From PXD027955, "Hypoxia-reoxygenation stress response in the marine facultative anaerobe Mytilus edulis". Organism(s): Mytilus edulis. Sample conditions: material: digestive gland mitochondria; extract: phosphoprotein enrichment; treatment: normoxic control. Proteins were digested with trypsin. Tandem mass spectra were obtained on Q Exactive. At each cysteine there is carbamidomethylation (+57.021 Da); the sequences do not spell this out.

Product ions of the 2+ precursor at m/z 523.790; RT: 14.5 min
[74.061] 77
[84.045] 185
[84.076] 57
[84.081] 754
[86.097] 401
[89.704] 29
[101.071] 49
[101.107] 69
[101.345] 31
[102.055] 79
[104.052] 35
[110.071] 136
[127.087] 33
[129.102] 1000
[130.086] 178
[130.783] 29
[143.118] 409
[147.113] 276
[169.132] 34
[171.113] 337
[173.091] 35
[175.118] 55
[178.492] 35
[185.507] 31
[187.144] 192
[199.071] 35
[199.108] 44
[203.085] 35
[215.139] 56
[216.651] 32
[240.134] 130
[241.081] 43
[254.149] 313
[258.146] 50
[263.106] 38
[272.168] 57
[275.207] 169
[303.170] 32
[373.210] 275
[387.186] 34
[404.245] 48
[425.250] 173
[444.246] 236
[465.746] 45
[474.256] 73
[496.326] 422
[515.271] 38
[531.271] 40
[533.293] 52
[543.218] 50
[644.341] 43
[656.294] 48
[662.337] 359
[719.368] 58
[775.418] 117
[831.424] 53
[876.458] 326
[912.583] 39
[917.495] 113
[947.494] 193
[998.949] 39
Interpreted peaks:
147.113: y1+ +K
275.207: y2+ +K
404.245: y3+ +E
533.293: y4+ +E
662.337: y5+ +E
775.418: y6+ +L
876.458: y7+ +T
947.494: y8+ +A
474.256: y8++
171.113: b2+ +VA
129.102: y1-H2O+
130.086: y1-NH3+
258.146: y4-H2O++
465.746: y8-NH3++
254.149: b3-H2O+
143.118: a2+
515.271: precursor-NH3++
173.091: int(AT)
187.144: int(TL-CO)
215.139: int(TL)
387.186: int(EEK)
74.061: immonium T
84.045: immonium E-H2O
84.081: immonium K-NH3
86.097: immonium L/I
101.107: immonium K
102.055: immonium E
Shortlist:
#1 VATLEEEKK (near certain, 99%)
Modifications: none
Monoisotopic mass: 1045.5655 Da
Matched intensity: 69%
Bonds covered: 8 of 8
From protein: Kinesin light chain (MEDL_11661, A0A8S3QPN7)
Protein positions: 148-156
Taxon: Mytilus edulis
Neutral mass: 1045.565 Da
Residues whose order the peaks leave open: none